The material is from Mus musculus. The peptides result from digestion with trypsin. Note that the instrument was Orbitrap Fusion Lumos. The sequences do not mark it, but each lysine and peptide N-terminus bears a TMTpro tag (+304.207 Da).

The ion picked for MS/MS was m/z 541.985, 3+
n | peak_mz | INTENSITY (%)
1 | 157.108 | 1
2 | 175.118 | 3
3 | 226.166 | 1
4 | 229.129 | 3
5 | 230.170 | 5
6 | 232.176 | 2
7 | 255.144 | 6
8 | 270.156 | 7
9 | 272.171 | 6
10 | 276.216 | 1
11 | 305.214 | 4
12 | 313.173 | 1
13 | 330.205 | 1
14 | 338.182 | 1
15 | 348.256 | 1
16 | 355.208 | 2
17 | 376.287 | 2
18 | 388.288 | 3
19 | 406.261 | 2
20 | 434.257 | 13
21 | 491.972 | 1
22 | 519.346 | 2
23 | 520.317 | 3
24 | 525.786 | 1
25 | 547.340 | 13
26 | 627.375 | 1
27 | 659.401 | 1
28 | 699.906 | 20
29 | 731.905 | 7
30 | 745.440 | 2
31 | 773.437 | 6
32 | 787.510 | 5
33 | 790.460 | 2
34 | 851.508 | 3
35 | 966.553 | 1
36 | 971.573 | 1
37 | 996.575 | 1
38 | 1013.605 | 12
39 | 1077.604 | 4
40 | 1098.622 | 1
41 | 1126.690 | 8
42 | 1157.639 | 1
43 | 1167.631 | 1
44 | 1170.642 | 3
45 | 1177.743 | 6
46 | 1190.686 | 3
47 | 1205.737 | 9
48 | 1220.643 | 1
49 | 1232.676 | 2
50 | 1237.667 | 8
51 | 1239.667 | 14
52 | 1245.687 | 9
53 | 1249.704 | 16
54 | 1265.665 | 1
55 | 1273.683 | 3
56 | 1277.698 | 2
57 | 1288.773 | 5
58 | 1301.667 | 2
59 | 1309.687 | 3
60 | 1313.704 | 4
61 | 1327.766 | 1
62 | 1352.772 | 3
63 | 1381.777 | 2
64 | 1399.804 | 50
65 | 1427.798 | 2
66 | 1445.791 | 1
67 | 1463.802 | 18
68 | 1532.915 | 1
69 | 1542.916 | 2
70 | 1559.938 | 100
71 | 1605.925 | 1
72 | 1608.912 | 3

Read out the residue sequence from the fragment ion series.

The precursor ion at m/z 541.985 carries charge 3+, so its neutral mass is 1622.933 Da.

Reading from the C-terminal end, the y series starts at water plus a proton (19.018):
y1 175.118: +156.100 = R
y2 272.171: +97.053 = P
y4 851.508: +579.337 = possibly K(+304.21) + M(+15.99) (order not shown)
y6 1077.604: +226.096 = possibly E + P (order not shown)
y7 1190.686: +113.082 = L/I
Remaining mass between the last y ion and MH+: 433.25 = E with the terminal +304.21

From a start of one proton (1.007), the b ions read from the N-terminal end:
b1 434.257: +433.250 = E with the terminal +304.21
b2 547.340: +113.083 = L/I
b4 773.437: +226.097 = possibly E + P (order not shown)
b5 1205.737: +432.300 = K(+304.21)
b6 1352.772: +147.035 = M(+15.99)
Gap between the last b ion and the whole peptide (MH+, less water): 253.16 = possibly P + R (order not shown)

That gives EL<226.097>KM[Oxidation]PR; these steps do not settle the rest. Read L as L or I.

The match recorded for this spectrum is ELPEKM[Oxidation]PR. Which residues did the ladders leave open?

226.097 Da is PE, whose residues add up to 226.095.
The whole peptide comes to 1622.931 Da, against 1622.933 measured.

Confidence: confident, 99%
Peak annotations:
175.118	y1
272.171	y2
851.508	y4
1077.604	y6
1190.686	y7
434.257	b1
547.340	b2
773.437	b4
1205.737	b5
1352.772	b6
157.108	y1-H2O
255.144	y2-NH3
355.208	y3-CH4SO
787.510	y4-CH4SO
1013.605	y6-CH4SO
1126.690	y7-CH4SO
1288.773	b6-CH4SO
406.261	a1
519.346	a2
745.440	a4
1177.743	a5
305.214	tag ion